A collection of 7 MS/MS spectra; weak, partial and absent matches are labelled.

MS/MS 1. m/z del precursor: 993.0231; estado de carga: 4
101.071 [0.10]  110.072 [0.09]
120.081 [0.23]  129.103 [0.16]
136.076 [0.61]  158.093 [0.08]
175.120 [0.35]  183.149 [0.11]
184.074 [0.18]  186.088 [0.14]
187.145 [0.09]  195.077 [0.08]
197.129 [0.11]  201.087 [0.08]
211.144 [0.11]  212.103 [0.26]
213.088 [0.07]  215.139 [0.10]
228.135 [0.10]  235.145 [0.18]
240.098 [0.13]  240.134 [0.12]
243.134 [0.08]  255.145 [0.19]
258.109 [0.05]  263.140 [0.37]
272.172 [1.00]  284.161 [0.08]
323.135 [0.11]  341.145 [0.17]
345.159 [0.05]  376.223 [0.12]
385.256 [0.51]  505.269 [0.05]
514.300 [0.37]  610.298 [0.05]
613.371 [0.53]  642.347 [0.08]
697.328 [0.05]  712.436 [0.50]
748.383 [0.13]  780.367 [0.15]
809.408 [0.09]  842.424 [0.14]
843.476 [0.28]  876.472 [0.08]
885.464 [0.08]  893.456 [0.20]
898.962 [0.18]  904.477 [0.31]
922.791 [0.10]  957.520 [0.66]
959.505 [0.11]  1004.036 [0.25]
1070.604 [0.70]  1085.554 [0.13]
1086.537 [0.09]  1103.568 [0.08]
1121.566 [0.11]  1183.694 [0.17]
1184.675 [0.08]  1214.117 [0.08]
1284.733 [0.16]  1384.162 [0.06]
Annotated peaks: 175.120 = y1 | 272.172 = y2 | 385.256 = y3 | 514.300 = y4 | 613.371 = y5 | 712.436 = y6 | 843.476 = y7 | 957.520 = y8 | 1070.604 = y9 | 1183.694 = y10 | 1284.733 = y11 | 263.140 = b2 | 376.223 = b3 | 505.269 = b4 | 748.383 = b6 | 904.477 = b8 | 842.424 = b15^2+ | 898.962 = b16^2+ | 1004.036 = b18^2+ | 1085.554 = b19^2+ | 809.408 = b22^3+ | 158.093 = y1-17 | 255.145 = y2-17 | 235.145 = a2 | 183.149 = int. IP-28 | 186.088 = int. AN | 187.145 = int. TI-28 | 197.129 = int. VP | 201.087 = int. AE | 211.144 = int. IP | 215.139 = int. TI | 228.135 = int. LN | 240.098 = int. EQ-18 | 243.134 = int. IE | 258.109 = int. EQ | 284.161 = int. PVS | 345.159 = int. NMV | 610.298 = int. PFHDI | 101.071 = immonium Q | 110.072 = immonium H | 120.081 = immonium F | 136.076 = immonium Y
Assignment: VYIEKDGVPVSPFHDIPLYANAEQTILNMVVEIPR with an M+2 precursor
Reliability: possible, 55%
Next best: VYIEKDGVPVSPFHDIPLYAN[Deamidated]AEQTILNMVVEIPR with an M+1 precursor [possible, 45%]
A deamidated peptide is hard to tell from a heavier isotope of the unmodified one.
Species: Neurospora crassa | Neutral mass: 3968.063 Da (M+2 peak)

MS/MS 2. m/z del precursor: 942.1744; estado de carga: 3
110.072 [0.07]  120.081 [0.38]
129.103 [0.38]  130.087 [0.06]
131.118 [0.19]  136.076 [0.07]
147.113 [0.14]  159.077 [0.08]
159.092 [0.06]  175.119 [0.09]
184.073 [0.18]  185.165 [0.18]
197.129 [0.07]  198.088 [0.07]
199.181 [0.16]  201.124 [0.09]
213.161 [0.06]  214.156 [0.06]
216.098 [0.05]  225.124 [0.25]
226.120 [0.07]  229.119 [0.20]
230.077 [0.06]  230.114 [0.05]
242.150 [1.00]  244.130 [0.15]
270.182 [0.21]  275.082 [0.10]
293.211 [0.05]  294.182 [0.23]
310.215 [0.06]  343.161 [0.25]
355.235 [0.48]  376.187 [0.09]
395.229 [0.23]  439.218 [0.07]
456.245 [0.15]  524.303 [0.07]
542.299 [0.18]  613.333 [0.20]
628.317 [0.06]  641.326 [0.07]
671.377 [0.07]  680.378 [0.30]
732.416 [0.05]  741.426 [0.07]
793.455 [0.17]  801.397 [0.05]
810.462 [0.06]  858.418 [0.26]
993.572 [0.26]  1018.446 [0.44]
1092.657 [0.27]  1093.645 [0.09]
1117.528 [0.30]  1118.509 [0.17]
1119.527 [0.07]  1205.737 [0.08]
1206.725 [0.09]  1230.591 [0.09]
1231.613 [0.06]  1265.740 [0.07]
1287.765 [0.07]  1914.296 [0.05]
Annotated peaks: 147.113 = y1 | 294.182 = y2 | 395.229 = y3 | 542.299 = y4 | 613.333 = y5 | 801.397 = y7 | 858.418 = y8 | 1018.446 = y9 | 1117.528 = y10 | 1230.591 = y11 | 242.150 = b2 | 355.235 = b3 | 810.462 = b7 | 1265.740 = b11 | 741.426 = b13^2+ | 129.103 = y1-18 | 130.087 = y1-17 | 225.124 = b2-17 | 793.455 = b7-17 | 732.416 = b13-18^2+ | 214.156 = a2 | 185.165 = int. IV-28 | 201.124 = int. ID-28 | 213.161 = int. IV | 229.119 = int. ID | 230.077 = int. DN | 244.130 = int. DK | 275.082 = int. C[Carbamidomethyl]GG | 343.161 = int. IDN | 456.245 = int. LIDN | 120.081 = immonium F
Assignment: IQLIDNLLDKVN[Deamidated]TLIVC[Carbamidomethyl]GGMAFTFK
Reliability: possible, 45%
Next best: IQLIDNLLDKVNTLIVC[Carbamidomethyl]GGMAFTFK with an M+1 precursor [possible, 45%]
A deamidated peptide is hard to tell from a heavier isotope of the unmodified one.
Species: Neurospora crassa | Neutral mass: 2823.501 Da

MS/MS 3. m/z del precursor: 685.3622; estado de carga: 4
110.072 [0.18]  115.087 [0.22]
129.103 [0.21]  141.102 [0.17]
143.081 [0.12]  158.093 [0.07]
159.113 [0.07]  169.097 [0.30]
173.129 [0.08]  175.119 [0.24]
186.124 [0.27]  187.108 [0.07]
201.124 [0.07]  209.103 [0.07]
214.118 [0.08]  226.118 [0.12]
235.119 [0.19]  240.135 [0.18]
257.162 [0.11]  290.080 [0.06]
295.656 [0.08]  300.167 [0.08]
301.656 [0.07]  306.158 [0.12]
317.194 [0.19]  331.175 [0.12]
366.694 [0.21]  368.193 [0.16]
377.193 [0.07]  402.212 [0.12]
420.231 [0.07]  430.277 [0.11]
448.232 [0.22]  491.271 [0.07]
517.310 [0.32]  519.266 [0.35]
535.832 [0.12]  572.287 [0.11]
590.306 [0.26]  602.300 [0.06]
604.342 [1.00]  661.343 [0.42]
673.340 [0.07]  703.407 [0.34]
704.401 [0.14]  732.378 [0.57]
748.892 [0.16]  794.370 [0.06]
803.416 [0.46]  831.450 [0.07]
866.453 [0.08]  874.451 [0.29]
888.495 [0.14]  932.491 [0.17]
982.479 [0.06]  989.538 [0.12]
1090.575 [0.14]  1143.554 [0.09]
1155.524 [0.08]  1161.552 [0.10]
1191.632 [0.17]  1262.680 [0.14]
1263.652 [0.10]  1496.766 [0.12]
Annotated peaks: 175.119 = y1 | 317.194 = y3 | 430.277 = y4 | 517.310 = y5 | 604.342 = y6 | 703.407 = y7 | 888.495 = y10 | 989.538 = y11 | 1090.575 = y12 | 1191.632 = y13 | 1262.680 = y14 | 1496.766 = y16 | 748.892 = y16^2+ | 932.491 = y20^2+ | 143.081 = b2 | 240.135 = b3 | 448.232 = b5 | 519.266 = b6 | 590.306 = b7 | 295.656 = b7^2+ | 661.343 = b8 | 331.175 = b8^2+ | 732.378 = b9 | 366.694 = b9^2+ | 803.416 = b10 | 402.212 = b10^2+ | 874.451 = b11 | 982.479 = b23^2+ | 158.093 = y1-17 | 300.167 = y3-17 | 572.287 = b7-18 | 115.087 = a2 | 491.271 = a6 | 141.102 = int. AP-28 | 159.113 = int. VS-28 | 169.097 = int. AP | 173.129 = int. SI-28 | 187.108 = int. VS | 201.124 = int. SI | 209.103 = int. AH | 214.118 = int. AAA | 226.118 = int. QP | 235.119 = int. PH | 306.158 = int. PAH | 368.193 = int. PAAQ | 377.193 = int. APAH | 110.072 = immonium H
Assignment: AAPAHAAAAAAPAAQPHATTTGGAVSSIAAR with an M+1 precursor
Reliability: confident, 99%
Mods: none | Molecular formula: C116H189N39O38 | Calculated monoisotopic mass: 2736.4056 Da | Intensity explained: 84% | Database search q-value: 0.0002 | Species: Neurospora crassa | Neutral mass: 2737.420 Da (M+1 peak)

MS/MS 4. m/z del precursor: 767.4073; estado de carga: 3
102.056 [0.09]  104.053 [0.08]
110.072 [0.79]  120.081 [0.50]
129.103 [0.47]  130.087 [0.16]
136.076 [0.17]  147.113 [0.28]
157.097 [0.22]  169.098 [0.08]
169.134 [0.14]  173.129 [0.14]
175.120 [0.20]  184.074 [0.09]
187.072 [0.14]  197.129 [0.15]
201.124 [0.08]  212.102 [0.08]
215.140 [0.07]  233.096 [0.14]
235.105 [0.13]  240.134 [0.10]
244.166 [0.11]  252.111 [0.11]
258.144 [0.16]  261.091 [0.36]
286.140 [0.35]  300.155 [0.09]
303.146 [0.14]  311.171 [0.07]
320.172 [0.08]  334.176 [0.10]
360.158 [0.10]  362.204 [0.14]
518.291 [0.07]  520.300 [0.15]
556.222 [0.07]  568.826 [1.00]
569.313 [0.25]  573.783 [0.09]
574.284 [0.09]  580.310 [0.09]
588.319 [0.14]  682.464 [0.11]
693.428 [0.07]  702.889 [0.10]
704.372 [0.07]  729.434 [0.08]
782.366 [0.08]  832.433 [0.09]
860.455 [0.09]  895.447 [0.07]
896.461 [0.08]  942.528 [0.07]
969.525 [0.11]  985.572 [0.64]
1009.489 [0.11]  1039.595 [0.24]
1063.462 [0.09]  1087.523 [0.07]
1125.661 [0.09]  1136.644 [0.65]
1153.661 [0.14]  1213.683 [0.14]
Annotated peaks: 147.113 = y1 | 362.204 = y3 | 580.310 = y5 | 782.366 = y7 | 895.447 = y8 | 1009.489 = y9 | 573.783 = y10^2+ | 682.464 = b6 | 985.572 = b9 | 1153.661 = b11 | 702.889 = b13^2+ | 860.455 = b16^2+ | 969.525 = b18^2+ | 129.103 = y1-18 | 130.087 = y1-17 | 258.144 = y2-17 | 1136.644 = b11-17 | 568.826 = b11-17^2+ | 1125.661 = a11 | 169.098 = int. PA | 173.129 = int. IS-28 | 187.072 = int. DA | 201.124 = int. IS | 252.111 = int. HN | 110.072 = immonium H | 120.081 = immonium F | 574.284 = y10^2+ iso1
Assignment: RSVLLISTDPAHNLSDAFSQK with an M+1 precursor
Reliability: probable, 90%
Mods: none | Molecular formula: C100H163N29O33 | Calculated monoisotopic mass: 2298.1968 Da | Intensity explained: 58% | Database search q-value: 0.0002 | Species: Neurospora crassa | Neutral mass: 2299.200 Da (M+1 peak)

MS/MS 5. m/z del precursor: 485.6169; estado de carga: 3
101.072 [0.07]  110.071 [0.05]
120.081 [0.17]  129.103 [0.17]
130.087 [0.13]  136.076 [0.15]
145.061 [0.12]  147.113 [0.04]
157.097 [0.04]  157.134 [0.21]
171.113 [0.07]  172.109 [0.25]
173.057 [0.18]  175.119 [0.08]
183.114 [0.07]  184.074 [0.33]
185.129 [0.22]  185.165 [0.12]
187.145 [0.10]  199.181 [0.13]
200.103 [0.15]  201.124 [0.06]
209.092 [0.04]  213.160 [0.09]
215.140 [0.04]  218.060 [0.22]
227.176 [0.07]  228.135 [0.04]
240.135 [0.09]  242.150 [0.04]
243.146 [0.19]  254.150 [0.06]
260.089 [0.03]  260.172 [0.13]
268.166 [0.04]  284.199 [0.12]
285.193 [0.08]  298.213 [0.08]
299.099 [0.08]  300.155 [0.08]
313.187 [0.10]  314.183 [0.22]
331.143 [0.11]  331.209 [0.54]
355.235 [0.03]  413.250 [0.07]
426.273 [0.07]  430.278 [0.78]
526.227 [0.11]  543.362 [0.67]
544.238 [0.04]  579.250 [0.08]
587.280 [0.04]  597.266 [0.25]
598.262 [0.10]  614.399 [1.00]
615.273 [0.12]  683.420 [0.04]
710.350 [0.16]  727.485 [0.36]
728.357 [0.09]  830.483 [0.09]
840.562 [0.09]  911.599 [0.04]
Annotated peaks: 260.172 = y2 | 331.209 = y3 | 430.278 = y4 | 543.362 = y5 | 614.399 = y6 | 727.485 = y7 | 840.562 = y8 | 911.599 = y9 | 173.057 = b2 | 260.089 = b3 | 544.238 = b7 | 615.273 = b8 | 728.357 = b9 | 172.109 = y1-17 | 243.146 = y2-17 | 314.183 = y3-17 | 413.250 = y4-17 | 299.099 = b4-18 | 526.227 = b7-18 | 597.266 = b8-18 | 710.350 = b9-18 | 145.061 = a2 | 587.280 = a8 | 129.103 = int. GV-28 | 157.097 = int. GV | 157.134 = int. AL-28 | 171.113 = int. VA | 185.129 = int. AL | 185.165 = int. LV-28 | 199.181 = int. LI-28 | 200.103 = int. GAA | 213.160 = int. LV | 227.176 = int. LI | 228.135 = int. VGA | 242.150 = int. VAA | 284.199 = int. ALV | 298.213 = int. ALI | 313.187 = int. GAAL | 355.235 = int. ALVA
Assignment: DGSGVGAALIALVAAR[Methyl]
Reliability: likely, 75%
Neutral mass: 1453.829 Da

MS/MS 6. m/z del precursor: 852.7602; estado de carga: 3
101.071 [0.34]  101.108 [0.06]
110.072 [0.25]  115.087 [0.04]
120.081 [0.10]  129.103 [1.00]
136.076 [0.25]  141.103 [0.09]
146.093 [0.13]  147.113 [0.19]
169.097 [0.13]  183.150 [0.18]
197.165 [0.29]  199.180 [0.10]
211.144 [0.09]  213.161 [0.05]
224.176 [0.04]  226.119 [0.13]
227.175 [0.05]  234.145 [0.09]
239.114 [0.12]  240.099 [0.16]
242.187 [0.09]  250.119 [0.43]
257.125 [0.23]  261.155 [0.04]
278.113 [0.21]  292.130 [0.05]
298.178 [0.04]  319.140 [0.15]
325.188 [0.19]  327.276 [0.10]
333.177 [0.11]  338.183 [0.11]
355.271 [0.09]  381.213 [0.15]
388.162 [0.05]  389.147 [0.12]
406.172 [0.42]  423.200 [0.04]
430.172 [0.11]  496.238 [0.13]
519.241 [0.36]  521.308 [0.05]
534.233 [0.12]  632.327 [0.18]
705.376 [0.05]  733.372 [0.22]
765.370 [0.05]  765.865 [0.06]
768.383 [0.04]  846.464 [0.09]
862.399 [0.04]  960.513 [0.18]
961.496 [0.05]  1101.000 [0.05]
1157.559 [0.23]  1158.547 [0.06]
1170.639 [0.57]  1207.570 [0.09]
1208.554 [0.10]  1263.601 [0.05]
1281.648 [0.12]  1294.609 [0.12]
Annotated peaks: 147.113 = y1 | 234.145 = y2 | 381.213 = y3 | 496.238 = y4 | 768.383 = y7 | 1157.559 = y12 | 1294.609 = y13 | 1101.000 = y22^2+ | 242.187 = b2 | 355.271 = b3 | 129.103 = y1-18 | 224.176 = b2-18 | 101.108 = a1 | 327.276 = a3 | 278.113 = int. YGG | 292.130 = int. FSG | 110.072 = immonium H | 120.081 = immonium F | 136.076 = immonium Y
Assignment: KIIVDTYGGWGAHGGGAFSGKDFSK with an M+1 precursor
Reliability: probable, 90%
Mods: none | Molecular formula: C117H171N31O34 | Calculated monoisotopic mass: 2554.2605 Da | Intensity explained: 34% | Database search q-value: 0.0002 | Species: Neurospora crassa | Neutral mass: 2555.259 Da (M+1 peak)

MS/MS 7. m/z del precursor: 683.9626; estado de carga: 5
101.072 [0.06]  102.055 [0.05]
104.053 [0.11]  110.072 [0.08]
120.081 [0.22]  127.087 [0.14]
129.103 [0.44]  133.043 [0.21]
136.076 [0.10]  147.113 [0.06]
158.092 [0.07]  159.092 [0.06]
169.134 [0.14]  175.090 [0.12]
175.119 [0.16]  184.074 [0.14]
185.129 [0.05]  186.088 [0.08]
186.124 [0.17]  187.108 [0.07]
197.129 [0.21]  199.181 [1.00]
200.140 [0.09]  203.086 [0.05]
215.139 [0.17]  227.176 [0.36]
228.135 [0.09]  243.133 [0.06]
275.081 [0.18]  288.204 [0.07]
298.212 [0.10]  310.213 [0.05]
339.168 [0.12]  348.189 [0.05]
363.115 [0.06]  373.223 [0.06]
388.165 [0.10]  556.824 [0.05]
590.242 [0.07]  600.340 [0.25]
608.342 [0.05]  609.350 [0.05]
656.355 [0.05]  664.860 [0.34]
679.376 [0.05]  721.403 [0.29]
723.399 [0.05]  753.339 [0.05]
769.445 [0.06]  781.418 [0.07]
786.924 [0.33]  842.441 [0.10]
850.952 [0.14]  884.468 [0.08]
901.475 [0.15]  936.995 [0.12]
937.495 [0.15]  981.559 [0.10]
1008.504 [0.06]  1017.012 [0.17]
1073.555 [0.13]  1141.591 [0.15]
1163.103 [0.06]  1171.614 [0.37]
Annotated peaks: 175.119 = y1 | 373.223 = y3 | 556.824 = y9^2+ | 600.340 = y10^2+ | 664.860 = y11^2+ | 721.403 = y12^2+ | 786.924 = y13^2+ | 850.952 = y14^2+ | 901.475 = y15^2+ | 936.995 = y16^2+ | 1017.012 = y17^2+ | 1073.555 = y18^2+ | 1171.614 = y20^2+ | 781.418 = y20^3+ | 227.176 = b2 | 298.212 = b3 | 158.092 = y1-17 | 609.350 = y5-17 | 723.399 = y6-17 | 842.441 = y14-17^2+ | 1008.504 = y17-17^2+ | 1163.103 = y20-17^2+ | 199.181 = a2 | 169.134 = int. PV-28 | 175.090 = int. AM-28 | 185.129 = int. IA | 186.124 = int. GK | 197.129 = int. PV | 200.140 = int. NI-28 | 203.086 = int. AM | 215.139 = int. LE-28 | 228.135 = int. NI | 243.133 = int. LE | 275.081 = int. C[Carbamidomethyl]N | 310.213 = int. PVI | 363.115 = int. AMC[Carbamidomethyl] | 388.165 = int. C[Carbamidomethyl]NI | 101.072 = immonium Q | 102.055 = immonium E | 104.053 = immonium M | 133.043 = immonium C(cam) | 937.495 = y16^2+ iso1
Assignment: IIAMC[Carbamidomethyl]NIAGKPVIC[Carbamidomethyl]ATQMLESMIKNPRPTR with an M+2 precursor
Reliability: confident, 98%
Mods: carbamidomethylation on C5 and carbamidomethylation on C14 | Molecular formula: C145H253N43O41S5 | Calculated monoisotopic mass: 3412.7638 Da | Intensity explained: 74% | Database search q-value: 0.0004 | Species: Neurospora crassa | Neutral mass: 3414.777 Da (M+2 peak)

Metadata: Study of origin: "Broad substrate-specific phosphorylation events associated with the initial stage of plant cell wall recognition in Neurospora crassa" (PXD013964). organism=Neurospora crassa. Experimental condition: strain: FGSC 2489; genotype: wild type; medium: Vogel's salts, pre-grown on 2% sucrose; treatment: D-galacturonic acid + L-rhamnose; dose: 1 mM each; time: 2 minute. Peptides were produced with trypsin as the protease. The data come from Q Exactive.